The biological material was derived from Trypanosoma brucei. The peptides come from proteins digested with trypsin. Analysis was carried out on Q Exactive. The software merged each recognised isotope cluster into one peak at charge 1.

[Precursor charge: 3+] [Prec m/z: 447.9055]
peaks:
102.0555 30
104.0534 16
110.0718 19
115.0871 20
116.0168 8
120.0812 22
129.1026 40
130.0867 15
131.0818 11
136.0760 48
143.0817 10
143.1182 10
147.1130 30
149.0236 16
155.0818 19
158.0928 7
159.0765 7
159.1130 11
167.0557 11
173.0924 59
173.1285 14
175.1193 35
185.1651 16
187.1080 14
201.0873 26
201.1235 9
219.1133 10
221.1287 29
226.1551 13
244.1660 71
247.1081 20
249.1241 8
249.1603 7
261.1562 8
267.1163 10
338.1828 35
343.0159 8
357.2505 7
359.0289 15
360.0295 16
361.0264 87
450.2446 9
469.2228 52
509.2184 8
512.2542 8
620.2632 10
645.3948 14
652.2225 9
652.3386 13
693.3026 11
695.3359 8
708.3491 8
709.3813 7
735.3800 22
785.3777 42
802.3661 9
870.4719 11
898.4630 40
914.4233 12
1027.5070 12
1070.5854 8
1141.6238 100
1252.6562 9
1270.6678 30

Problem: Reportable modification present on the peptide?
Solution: No reportable modification.

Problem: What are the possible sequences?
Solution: AEAEREGIELPK (99%)

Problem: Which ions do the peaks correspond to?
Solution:
ion	m/z
imm. E	102.0555
y1-H2O	129.1026
y1-NH3	130.0867
y1	147.1130
a2	173.0924
b2	201.0873
y2-H2O	226.1551
y2	244.1660
y3	357.2505
y9	1070.5854
y10	1141.6238
y11-H2O	1252.6562
y11	1270.6678

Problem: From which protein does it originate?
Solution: Tubulin-specific chaperone, putative (Tb10.61.2930, Q388K4), residues 129 to 140.

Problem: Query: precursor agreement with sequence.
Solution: The expected m/z is 447.9051, making the error +0.8 ppm.